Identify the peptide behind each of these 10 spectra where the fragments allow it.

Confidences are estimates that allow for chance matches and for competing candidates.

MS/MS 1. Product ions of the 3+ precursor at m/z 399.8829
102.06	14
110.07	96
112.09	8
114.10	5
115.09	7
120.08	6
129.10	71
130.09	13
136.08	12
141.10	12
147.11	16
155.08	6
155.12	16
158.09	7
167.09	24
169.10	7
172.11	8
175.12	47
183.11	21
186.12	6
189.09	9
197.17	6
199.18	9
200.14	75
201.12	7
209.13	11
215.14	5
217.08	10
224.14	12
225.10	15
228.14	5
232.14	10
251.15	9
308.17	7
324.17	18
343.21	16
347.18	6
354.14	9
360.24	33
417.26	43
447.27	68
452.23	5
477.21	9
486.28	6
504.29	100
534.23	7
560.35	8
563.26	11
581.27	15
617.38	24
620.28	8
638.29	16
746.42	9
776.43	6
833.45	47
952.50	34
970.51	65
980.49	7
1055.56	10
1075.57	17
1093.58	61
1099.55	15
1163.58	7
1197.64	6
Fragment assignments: y1 +R 175.12, y2 +K[+57.0215] 360.24, y3 +G 417.26, y3^2 209.13, y4 +S 504.29, y5 +I 617.38, y6 +E 746.42, y7 +S 833.45, y8 +H 970.51, y8^3 324.17, b2 +NL 228.14, b4 +HS 452.23, b5 +E 581.27, y1-NH3 158.09, y2-NH3 343.21, y2-NH3^2 172.11, y4-H2O 486.28, y8-H2O 952.50, b3-H2O 347.18, b5-H2O 563.26, a2 200.14, precursor 1197.64, internal IS-H2O 183.11, internal SE-CO 189.09, internal IS 201.12, internal SE 217.08, internal HS 225.10, internal LH 251.15, internal HSE 354.14, imm. E 102.06, imm. H 110.07, imm. R-NH3 112.09
Leading candidate: NLHSEISGK[+57.0215]R
Reliability: 0.75
Other possibilities: something else (0.25)

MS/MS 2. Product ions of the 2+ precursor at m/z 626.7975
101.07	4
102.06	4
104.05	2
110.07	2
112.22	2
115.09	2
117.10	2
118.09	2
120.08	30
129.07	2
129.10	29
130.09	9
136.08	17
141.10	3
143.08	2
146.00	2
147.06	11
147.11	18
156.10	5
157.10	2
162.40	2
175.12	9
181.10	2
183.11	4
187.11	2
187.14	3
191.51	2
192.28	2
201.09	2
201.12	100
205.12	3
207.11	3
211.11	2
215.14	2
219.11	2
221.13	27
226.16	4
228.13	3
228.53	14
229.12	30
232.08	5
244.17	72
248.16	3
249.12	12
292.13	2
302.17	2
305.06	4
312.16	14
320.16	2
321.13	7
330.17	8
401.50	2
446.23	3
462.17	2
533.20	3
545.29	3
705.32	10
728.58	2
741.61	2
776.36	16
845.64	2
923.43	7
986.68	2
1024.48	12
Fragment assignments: y1 +K 147.11, y2 +P 244.17, y4 +SD 446.23, y5 +V 545.29, y6 +C[+57.0215] 705.32, y7 +A 776.36, y8 +F 923.43, y9 +T 1024.48, b2 +DI 229.12, b3 +T 330.17, y1-H2O 129.10, y1-NH3 130.09, y2-H2O 226.16, b2-H2O 211.11, b3-H2O 312.16, a2 201.12, a3 302.17, internal VS 187.11, internal IT-CO 187.14, internal IT 215.14, internal FA 219.11, internal TF-CO 221.13, internal AC[+57.0215] 232.08, internal TF 249.12, internal TFA 320.16, internal C[+57.0215]VSD 462.17, imm. F 120.08
Leading candidate: DITFAC[+57.0215]VSDPK
Reliability: 0.99
Other possibilities: none found
Matched intensity: 76%; Specificity: one end was not made by the enzyme

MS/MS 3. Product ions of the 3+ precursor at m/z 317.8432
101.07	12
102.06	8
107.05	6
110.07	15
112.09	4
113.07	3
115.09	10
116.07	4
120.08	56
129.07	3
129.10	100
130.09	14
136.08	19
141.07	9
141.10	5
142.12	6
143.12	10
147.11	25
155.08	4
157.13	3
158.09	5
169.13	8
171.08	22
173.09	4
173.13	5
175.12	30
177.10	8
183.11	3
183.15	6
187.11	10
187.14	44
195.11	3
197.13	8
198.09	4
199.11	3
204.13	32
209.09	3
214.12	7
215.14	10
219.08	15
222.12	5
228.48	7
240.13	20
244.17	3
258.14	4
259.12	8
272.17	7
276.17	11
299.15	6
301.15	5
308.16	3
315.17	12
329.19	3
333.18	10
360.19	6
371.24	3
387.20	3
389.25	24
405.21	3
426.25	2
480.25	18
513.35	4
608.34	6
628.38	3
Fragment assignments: y1 +K 147.11, y2 +E[+57.0215] 333.18, y3 +F 480.25, y4 +K 608.34, b2 +TI 215.14, y1-H2O 129.10, y1-NH3 130.09, y2-H2O 315.17, y5-H2O^2 360.19, b2-H2O 197.13, a2 187.14, internal EKF-H2O 387.20, internal EKF 405.21, imm. E 102.06, imm. F 120.08
Leading candidate: TIEKFE[+57.0215]K
Reliability: 0.75
Other possibilities: something else (0.25)

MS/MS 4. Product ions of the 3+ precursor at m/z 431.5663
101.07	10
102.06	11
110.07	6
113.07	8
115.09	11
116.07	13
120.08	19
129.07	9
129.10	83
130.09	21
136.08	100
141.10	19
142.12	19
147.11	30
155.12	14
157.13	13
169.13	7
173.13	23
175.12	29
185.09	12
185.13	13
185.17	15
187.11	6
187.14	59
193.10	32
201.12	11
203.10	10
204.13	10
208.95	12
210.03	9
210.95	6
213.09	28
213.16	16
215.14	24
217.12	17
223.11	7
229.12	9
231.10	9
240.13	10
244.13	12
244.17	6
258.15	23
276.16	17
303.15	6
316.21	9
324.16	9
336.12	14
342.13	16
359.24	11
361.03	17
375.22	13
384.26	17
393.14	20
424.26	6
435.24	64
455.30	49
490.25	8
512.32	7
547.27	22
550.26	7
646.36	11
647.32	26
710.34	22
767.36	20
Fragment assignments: y1 +K 147.11, y2 +E 276.16, y3 +V 375.22, y4 +D[+57.0215] 547.27, y5 +Y 710.34, y6 +G 767.36, b4 384.26, b5 +A 455.30, y1-H2O 129.10, y1-NH3 130.09, y2-H2O 258.15, internal GYD[+57.0215] 393.14, imm. E 102.06, imm. Y 136.08
Leading candidate: KALAAAGYD[+57.0215]VEK
Reliability: 0.70
Other possibilities: something else (0.30)

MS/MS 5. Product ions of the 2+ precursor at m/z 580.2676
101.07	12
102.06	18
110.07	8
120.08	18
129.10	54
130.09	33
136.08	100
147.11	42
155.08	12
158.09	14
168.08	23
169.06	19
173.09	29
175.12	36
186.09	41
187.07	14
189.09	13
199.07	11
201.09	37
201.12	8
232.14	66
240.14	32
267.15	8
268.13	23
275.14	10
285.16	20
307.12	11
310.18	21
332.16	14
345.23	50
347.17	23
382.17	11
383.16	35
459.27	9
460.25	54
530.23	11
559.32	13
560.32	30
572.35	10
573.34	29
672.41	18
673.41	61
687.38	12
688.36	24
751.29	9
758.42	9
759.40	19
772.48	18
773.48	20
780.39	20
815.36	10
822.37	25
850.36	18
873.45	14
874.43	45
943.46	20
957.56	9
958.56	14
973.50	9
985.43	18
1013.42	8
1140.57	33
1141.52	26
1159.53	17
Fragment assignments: y1 +K 147.11, y2 +Y 310.18, y6 758.42, b6 751.29, b7 +V 850.36, b8 +Y 1013.42, y1-H2O 129.10, y1-NH3 130.09, a7 822.37, a8 985.43, precursor 1159.53, imm. Y 136.08
Leading candidate: ESYSVYVYK plus a sodium ion in place of a proton (+21.982 Da), site not determined
Reliability: 0.40
Other possibilities: something else (0.60)

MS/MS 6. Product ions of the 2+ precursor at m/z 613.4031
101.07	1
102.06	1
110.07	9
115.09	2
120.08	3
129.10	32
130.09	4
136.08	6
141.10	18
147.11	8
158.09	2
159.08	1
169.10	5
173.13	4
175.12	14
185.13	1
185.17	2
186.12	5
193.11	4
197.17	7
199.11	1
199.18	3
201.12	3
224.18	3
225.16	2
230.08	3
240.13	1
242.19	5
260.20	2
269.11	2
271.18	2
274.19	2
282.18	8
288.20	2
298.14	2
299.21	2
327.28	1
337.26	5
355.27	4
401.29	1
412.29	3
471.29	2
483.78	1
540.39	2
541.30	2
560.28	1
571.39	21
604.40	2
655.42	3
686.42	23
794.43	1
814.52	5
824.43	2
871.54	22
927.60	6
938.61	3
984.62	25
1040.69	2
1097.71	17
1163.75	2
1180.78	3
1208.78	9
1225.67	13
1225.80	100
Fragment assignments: y1 +R 175.12, y2 +I 288.20, y3 +I 401.29, y5 +GL 571.39, y6 +D 686.42, y7 +K[+57.0215] 871.54, y8 +I 984.62, y9 +L 1097.71, b2 +KL 242.19, b3 +I 355.27, b4 +K[+57.0215] 540.39, b5 +D 655.42, b8 +GLI 938.61, y1-NH3 158.09, y2-NH3 271.18, b2-H2O 224.18, b2-NH3 225.16, b3-H2O 337.26, a3 327.28, precursor-H2O^2 604.40, precursor 1225.80, internal LIK[+57.0215] 412.29
Leading candidate: KLIK[+57.0215]DGLIIR
Reliability: 0.75
Other possibilities: something else (0.25)

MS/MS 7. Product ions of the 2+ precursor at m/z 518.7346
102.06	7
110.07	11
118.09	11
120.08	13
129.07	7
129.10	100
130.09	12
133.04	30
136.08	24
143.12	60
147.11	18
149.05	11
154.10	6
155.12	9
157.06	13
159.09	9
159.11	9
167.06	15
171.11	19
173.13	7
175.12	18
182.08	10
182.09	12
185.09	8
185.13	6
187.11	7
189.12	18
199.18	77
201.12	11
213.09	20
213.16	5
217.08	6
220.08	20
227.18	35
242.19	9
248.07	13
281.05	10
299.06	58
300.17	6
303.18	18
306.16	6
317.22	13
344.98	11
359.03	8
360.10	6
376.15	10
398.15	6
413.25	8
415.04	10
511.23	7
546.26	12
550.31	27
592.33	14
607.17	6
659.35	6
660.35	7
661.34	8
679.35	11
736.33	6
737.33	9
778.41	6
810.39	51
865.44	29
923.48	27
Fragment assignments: y1 +V 118.09, y2 +A 189.12, y3 +K 317.22, y6 +DDL 660.35, b2 +C[+57.0215]S 248.07, b5 +EDD 607.17, y2-H2O 171.11, a1 133.04, a2 220.08, imm. E 102.06
Leading candidate: C[+57.0215]SEDDLKAV
Reliability: 0.90
Other possibilities: none found
Matched intensity: 14%; Specificity: one end was not made by the enzyme

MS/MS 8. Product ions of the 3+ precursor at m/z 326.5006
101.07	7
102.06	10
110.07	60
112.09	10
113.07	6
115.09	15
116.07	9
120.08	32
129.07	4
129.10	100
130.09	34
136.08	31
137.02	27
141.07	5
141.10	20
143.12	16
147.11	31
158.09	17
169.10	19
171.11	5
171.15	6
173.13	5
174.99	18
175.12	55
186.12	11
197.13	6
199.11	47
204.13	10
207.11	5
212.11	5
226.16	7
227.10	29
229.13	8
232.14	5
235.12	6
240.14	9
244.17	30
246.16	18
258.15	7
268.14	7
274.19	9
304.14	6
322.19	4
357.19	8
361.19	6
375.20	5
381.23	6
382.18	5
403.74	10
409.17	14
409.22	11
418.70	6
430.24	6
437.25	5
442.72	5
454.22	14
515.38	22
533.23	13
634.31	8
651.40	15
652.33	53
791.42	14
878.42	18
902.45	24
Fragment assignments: y1 +K 147.11, y2 +P 244.17, y3 +H 381.23, y5 +PC[+71.0371] 652.33, y7 +PE 878.42, b2 +VP 197.13, y1-H2O 129.10, y1-NH3 130.09, y2-H2O 226.16, y6-H2O^2 382.18, internal PC[+71.0371]H 409.17, imm. E 102.06, imm. H 110.07
Leading candidate: VPEPC[+71.0371]HPK
Reliability: 0.75
Other possibilities: something else (0.25)

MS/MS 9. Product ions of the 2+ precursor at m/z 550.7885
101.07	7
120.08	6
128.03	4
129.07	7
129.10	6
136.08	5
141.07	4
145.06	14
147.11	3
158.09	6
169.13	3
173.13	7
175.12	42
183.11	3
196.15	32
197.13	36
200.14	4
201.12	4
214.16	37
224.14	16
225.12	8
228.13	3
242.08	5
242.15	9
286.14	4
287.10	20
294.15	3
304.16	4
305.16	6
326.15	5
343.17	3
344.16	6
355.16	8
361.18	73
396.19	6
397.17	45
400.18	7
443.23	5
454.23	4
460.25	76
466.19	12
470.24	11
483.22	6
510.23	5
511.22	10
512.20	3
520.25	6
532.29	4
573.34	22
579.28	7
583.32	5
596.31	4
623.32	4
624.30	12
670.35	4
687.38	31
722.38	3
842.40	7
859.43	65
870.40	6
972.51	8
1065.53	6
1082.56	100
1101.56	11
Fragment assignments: y1 +R 175.12, y2 +E 304.16, y3 +G 361.18, y4 +V 460.25, y5 +I 573.34, y6 +N 687.38, y7 +D[+57.0215] 859.43, y8 +L 972.51, b2 +QL 242.15, y1-NH3 158.09, y3-H2O 343.17, y3-NH3 344.16, y4-NH3 443.23, y6-NH3 670.35, y7-NH3 842.40, b2-H2O 224.14, b2-NH3 225.12, b3-H2O 396.19, b3-NH3 397.17, b4-H2O 510.23, b4-NH3 511.22, b5-H2O 623.32, b5-NH3 624.30, b6-H2O 722.38, a1 101.07, a2 214.16, internal NI-CO 200.14, internal NI 228.13, internal LD[+57.0215] 286.14, internal D[+57.0215]N 287.10, internal LD[+57.0215]N 400.18
Leading candidate: QLD[+57.0215]NIVGER
Reliability: 0.90
Other possibilities: none found
Matched intensity: 61%

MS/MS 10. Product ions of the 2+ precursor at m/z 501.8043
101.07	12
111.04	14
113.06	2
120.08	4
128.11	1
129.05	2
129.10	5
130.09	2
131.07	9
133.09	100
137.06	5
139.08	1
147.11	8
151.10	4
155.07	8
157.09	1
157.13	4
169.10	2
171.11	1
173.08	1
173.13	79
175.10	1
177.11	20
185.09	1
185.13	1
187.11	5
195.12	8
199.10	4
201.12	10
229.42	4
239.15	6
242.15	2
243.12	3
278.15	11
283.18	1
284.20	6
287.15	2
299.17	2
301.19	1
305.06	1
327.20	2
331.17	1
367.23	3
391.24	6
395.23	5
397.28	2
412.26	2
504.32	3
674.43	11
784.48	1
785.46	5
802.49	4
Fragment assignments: y1 +K 147.11, y2 +M 278.15, y3 +I 391.24, y4 +L 504.32, y6 +GL 674.43, y7 +Q 802.49, b2 +SL 201.12, y1-H2O 129.10, y1-NH3 130.09, y7-NH3 785.46, a2 173.13, a3 301.19, internal GLL 284.20, internal LQG 299.17, internal GLLI 397.28, internal LQGL 412.26, imm. Q 101.07
Leading candidate: SLQGLLIMK
Reliability: 0.99
Other possibilities: none found
Matched intensity: 42%; Specificity: one end was not made by the enzyme

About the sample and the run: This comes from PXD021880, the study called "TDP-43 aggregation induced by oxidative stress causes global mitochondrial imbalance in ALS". Sample species: Mus musculus. Proteins were digested with trypsin. Instrument = Q Exactive HF. Fragment peaks have been charge-reduced to 1+ wherever their charge could be determined.